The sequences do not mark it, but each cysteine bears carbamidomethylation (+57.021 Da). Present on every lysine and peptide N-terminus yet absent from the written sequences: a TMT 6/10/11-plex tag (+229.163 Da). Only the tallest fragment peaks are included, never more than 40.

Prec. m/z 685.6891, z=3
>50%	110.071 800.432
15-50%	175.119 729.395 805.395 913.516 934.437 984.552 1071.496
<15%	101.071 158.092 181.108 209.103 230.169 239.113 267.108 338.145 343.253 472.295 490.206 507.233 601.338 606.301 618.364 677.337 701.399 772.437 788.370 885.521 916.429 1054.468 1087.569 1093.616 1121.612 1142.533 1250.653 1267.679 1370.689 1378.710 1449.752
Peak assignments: 110.07 (imm H); 800.43 (b5); 934.44 (y8); 729.40 (b4); 1071.50 (y9); 913.52 (b6); 984.55 (b7); 805.40 (y7); 175.12 (y1); 677.34 (y6); 1142.53 (y10); 601.34 (b3); 267.11 (internal-HE); 472.30 (b2); 230.17 (cleaved tag); 209.10 (internal-AH); 606.30 (y5); 507.23 (y4); 1250.65 (b9); 772.44 (a5); 1121.61 (b8); 343.25 (b1); 1378.71 (b10); 788.37 (y7-NH3); 181.11 (internal-AH-CO); 101.07 (imm Q); 885.52 (a6); 158.09 (y1-NH3); 1054.47 (y9-NH3); 239.11 (internal-HE-CO); 1449.75 (b11); 916.43 (y8-H2O); 701.40 (a4); 1093.62 (a8); 490.21 (y4-NH3); 338.15 (internal-AHE)
Proposed sequence: LEEQALAHEQAVNSMR, 99%
PTMs: only the fixed ones | Molecular formula: C83[13C]4H144N25[15N]O29S | Calculated mass: 2054.0418 Da | Precursor error: +1.8 ppm | Matched intensity: 95% | Bond coverage: 13 of 15 | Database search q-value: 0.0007

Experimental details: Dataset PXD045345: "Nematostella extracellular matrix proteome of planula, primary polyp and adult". The material is from Nematostella vectensis. Sample details: material: decellularized mesoglea (extracellular matrix). Digested with trypsin. Spectra were acquired on Q Exactive.